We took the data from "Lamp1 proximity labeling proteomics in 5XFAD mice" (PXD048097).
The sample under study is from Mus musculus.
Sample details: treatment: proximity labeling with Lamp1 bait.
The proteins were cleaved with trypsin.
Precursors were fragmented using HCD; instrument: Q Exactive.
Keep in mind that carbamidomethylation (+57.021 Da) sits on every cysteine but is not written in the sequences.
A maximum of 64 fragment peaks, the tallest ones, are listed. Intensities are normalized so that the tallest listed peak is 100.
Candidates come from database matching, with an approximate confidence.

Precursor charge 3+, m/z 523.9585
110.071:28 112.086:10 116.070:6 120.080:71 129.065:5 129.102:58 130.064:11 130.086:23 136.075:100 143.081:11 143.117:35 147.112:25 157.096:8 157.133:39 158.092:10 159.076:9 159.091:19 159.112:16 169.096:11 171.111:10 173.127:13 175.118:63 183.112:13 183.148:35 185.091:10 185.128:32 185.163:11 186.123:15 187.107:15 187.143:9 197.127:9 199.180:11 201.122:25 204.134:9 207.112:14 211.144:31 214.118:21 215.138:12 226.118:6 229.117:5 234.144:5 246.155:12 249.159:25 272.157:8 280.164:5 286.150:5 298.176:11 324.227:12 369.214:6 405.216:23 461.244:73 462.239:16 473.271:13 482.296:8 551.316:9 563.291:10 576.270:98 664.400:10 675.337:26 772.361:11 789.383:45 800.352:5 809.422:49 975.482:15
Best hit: LASPLLSVNVDGTQR (very high, 99%)
Mods: none; Molecular formula: C67H116N20O23; Theoretical neutral mass: 1568.8522 Da; Mass error: +0.9 ppm; Intensity explained: 36%; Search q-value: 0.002; From protein: Propionyl-CoA carboxylase alpha chain, mitochondrial (Pcca, Q91ZA3); Residues whose order the peaks leave open: L1-A2, S7-V8, G12-Q14
Ions assigned: 175.118 is y1, 461.244 is y4, 576.270 is y5, 675.337 is y6, 789.383 is y7, 975.482 is y9, 185.128 is b2, 272.157 is b3, 369.214 is b4, 482.296 is b5, 158.092 is y1-NH3, 286.150 is y2-NH3, 772.361 is y7-NH3, 664.400 is b7-H2O, 157.133 is a2, 280.164 is SPL-H2O internal, 298.176 is SPL internal, 324.227 is PLL internal, 112.086 is immonium R-NH3